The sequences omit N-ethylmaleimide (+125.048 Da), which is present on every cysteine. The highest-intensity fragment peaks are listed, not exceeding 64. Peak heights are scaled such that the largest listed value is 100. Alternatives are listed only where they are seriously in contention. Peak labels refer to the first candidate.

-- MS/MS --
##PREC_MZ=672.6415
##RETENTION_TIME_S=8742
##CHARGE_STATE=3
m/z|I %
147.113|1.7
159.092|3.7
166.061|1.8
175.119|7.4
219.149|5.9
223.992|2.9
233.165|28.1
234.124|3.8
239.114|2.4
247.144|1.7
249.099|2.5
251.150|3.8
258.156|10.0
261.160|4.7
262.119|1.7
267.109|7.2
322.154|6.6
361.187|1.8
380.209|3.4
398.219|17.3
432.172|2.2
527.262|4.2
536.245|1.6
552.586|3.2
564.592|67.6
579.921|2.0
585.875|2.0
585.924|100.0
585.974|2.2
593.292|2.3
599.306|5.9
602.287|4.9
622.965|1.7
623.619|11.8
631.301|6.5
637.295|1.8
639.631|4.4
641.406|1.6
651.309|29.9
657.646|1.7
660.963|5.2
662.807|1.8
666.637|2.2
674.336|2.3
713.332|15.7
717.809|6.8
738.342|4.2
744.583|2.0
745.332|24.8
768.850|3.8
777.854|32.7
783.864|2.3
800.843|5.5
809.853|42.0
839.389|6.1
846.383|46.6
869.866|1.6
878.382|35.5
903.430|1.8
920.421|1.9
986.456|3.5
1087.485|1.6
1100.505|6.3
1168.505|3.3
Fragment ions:
y1 +R 175.12
y2 +M[Oxidation] 322.15
y9 2+ 631.30
y10 2+ +C 745.33
y11 2+ +E 809.85
y12 2+ +H 878.38
y12 3+ 585.92
y13 3+ +L 623.62
b2 +FL 261.16
b3 +H 398.22
b4 +E 527.26
y2-CH4SO 258.16
y9-CH4SO 2+ 599.31
y10-CH4SO 2+ 713.33
y11-CH4SO 2+ 777.85
y11-H2O 2+ 800.84
y12-CH4SO 2+ 846.38
y12-NH3 2+ 869.87
b3-H2O 380.21
a2 233.17
parent-CH4SO 3+ 651.31
parent-H2O 3+ 666.64
immonium W 159.09
Interpretation: FLHECPWERLEEM[Oxidation]R - 0.90
Mods: oxidation on M13
Source protein: Pyruvate carboxylase (Pcb, Q0E9E2)
Taxon: Drosophila melanogaster
Measured neutral mass: 2014.903 Da

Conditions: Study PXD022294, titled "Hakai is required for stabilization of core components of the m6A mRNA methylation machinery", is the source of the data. The sample comes from Drosophila melanogaster. Sample conditions: strain: S2R+; material: cells; genotype: control knockdown (lacZ dsRNA). Enzymatic digestion was performed using trypsin. Acquisition: HCD on Q Exactive Plus.